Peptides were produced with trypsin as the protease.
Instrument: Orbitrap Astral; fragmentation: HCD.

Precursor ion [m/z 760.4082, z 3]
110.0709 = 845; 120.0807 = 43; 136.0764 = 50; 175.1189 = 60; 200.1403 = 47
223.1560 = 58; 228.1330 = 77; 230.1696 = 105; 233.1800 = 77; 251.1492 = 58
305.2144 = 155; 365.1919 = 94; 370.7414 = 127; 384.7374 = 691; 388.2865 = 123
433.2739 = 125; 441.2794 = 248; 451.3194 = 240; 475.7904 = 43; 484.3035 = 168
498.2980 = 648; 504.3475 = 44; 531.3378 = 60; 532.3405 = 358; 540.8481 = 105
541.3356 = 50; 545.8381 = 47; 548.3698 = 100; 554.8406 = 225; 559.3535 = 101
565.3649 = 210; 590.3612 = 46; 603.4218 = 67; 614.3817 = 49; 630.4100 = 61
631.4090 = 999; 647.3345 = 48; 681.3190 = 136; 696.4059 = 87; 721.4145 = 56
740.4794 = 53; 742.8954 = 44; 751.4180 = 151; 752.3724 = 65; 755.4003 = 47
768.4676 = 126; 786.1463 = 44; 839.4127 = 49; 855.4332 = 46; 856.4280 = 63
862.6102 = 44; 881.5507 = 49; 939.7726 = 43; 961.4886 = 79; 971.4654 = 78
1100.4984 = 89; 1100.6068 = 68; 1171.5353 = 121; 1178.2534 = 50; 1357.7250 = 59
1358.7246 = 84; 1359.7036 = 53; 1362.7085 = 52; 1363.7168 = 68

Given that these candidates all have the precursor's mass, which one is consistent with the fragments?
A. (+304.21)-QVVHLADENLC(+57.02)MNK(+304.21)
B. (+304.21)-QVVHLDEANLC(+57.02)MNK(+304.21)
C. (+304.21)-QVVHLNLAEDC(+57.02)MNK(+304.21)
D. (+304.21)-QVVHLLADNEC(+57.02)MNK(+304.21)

The answer is C. Matched ions (b and y): 11 for A, 11 for B, 17 for C and 11 for D.

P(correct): 99%
Marked peaks:
y1	451.3194
y2	565.3649
y3	696.4059
y4	856.4280
y5	971.4654
y6	1100.4984
y7	1171.5353
b1	433.2739
b2	532.3405
b3	631.4090
b4	768.4676
b4^2	384.7374
b5	881.5507
b5^2	441.2794
b6^2	498.2980
b7^2	554.8406
b8^2	590.3612
y4-NH3	839.4127
b3-NH3	614.3817
b7-H2O^2	545.8381
a2	504.3475
a3	603.4218
internal LN-CO	200.1403
internal HL-CO	223.1560
internal LN	228.1330
internal HL	251.1492
internal HLN	365.1919
immonium H	110.0709
intact tag	305.2144